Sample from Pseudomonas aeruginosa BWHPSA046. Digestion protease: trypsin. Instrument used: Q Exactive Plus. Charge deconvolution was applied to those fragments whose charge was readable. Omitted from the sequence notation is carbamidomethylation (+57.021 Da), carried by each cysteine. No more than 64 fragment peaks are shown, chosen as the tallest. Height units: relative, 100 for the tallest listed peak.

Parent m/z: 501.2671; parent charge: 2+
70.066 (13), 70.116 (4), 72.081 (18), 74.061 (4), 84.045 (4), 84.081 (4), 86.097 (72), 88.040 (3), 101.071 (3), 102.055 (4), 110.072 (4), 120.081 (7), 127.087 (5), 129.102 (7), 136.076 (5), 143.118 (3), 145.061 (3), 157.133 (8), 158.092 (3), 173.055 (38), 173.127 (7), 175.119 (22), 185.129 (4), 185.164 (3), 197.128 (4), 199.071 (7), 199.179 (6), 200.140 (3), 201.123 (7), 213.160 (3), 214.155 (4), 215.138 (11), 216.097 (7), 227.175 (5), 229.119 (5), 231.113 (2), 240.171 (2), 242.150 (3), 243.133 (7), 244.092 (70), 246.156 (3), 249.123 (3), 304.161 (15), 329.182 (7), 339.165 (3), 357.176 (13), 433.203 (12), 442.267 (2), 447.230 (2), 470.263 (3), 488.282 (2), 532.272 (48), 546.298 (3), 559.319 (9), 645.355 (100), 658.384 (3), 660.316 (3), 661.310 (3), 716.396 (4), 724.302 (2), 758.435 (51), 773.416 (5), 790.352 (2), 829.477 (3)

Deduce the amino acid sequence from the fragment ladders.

The precursor at m/z 501.2671 with charge 2+ has a neutral mass of 1000.520 Da.

y series, C-terminal end first, starting from the mass of water plus a proton (19.018):
y1 175.119: +156.101 = R
y2 304.161: +129.042 = E
y3 433.203: +129.042 = E
y4 532.272: +99.069 = V
y5 645.355: +113.083 = L/I
y6 758.435: +113.080 = L/I
y7 829.477: +71.042 = A
Taking the last y ion from MH+ leaves 172.05 = maybe D + G; order not shown

b ladder, starting at 1.007 for a proton, read from the N-terminus:
b2 173.055: +172.048 = maybe D + G; order not shown
b3 244.092: +71.037 = A
b4 357.176: +113.084 = L/I
b5 470.263: +113.087 = L/I

These singly charged ions give only part of the sequence: <gap 172.048>ALLVEER. L = Leu or Ile.

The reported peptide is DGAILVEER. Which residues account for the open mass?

- DG: calculated 172.048, observed 172.048
The whole peptide comes to 1000.519 Da, against 1000.520 measured.

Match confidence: 99%
Peaks accounted for:
  175.119 y1
  304.161 y2
  433.203 y3
  532.272 y4
  645.355 y5
  758.435 y6
  829.477 y7
  173.055 b2
  244.092 b3
  357.176 b4
  470.263 b5
  158.092 y1-NH3
  339.165 b4-H2O
  88.040 a1
  145.061 a2
  216.097 a3
  329.182 a4
  442.267 a5
  157.133 internal AI-CO
  185.129 internal AI
  185.164 internal LV-CO
  199.179 internal IL-CO
  201.123 internal VE-CO
  213.160 internal LV
  227.175 internal IL
  229.119 internal VE
  242.150 internal GAI
  72.081 imm. V
  84.045 imm. E-H2O
  86.097 imm. L/I
  102.055 imm. E